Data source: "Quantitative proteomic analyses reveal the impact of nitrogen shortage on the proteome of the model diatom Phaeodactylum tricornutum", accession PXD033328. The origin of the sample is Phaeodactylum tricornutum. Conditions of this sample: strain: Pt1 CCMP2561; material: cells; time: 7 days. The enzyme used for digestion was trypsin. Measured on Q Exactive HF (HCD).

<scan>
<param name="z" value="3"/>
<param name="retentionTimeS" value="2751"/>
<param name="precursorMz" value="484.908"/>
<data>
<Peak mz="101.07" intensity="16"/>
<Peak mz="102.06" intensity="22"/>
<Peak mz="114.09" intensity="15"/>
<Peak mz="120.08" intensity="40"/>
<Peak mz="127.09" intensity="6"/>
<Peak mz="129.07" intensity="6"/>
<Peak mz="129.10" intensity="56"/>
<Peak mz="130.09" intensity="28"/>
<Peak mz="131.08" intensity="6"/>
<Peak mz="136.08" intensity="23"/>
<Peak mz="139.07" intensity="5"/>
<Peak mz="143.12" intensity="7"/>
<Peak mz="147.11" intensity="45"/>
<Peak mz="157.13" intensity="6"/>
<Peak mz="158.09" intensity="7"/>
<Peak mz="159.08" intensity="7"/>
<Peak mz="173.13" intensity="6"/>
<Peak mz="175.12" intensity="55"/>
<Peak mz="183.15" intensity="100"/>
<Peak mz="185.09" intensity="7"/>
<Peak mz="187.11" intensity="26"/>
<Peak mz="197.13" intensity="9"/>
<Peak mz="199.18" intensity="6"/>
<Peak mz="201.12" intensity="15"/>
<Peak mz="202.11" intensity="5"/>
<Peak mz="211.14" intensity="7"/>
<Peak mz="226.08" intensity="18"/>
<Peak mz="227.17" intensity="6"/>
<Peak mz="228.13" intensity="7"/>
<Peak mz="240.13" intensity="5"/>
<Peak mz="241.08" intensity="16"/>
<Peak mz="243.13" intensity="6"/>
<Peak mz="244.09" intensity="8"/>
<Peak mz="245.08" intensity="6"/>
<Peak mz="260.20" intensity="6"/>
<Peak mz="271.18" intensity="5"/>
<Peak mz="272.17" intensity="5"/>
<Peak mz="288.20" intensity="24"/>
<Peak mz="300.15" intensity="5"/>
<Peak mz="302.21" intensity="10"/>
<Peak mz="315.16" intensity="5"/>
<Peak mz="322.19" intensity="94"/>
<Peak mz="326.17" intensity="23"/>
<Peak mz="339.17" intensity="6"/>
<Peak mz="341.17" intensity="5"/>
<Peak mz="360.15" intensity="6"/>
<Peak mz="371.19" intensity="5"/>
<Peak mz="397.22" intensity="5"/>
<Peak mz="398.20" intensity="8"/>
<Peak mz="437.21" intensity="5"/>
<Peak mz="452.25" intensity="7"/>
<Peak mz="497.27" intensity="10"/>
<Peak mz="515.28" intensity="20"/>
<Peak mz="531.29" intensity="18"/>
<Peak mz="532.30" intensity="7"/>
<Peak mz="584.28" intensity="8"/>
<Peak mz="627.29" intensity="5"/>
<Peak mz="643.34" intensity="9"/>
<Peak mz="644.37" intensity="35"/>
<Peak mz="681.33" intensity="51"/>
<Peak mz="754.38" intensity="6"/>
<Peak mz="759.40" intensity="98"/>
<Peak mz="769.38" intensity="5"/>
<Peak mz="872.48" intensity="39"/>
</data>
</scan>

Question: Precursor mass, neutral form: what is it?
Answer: Neutral mass: 1451.702 Da; formula: (m/z − 1.00728) × 3.

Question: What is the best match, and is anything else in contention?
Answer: KGETVQEPFDFR, probability 0.99

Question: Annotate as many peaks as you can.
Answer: 175.12 [y1]; 322.19 [y2]; 437.21 [y3]; 584.28 [y4]; 681.33 [y5]; 341.17 [y5 2+]; 315.16 [b3]; 515.28 [b5]; 643.34 [b6]; 158.09 [y1-NH3]; 398.20 [b4-H2O]; 497.27 [b5-H2O]; 754.38 [b7-H2O]; 360.15 [int. PFD]; 101.07 [imm. Q]; 102.06 [imm. E]; 120.08 [imm. F]
Likely also present: PIDINELR [z=2] - 211.14 [b2]; 288.20 [y2]; 326.17 [b3]; 531.29 [y4]; 644.37 [y5]; 759.40 [y6]; 872.48 [y7]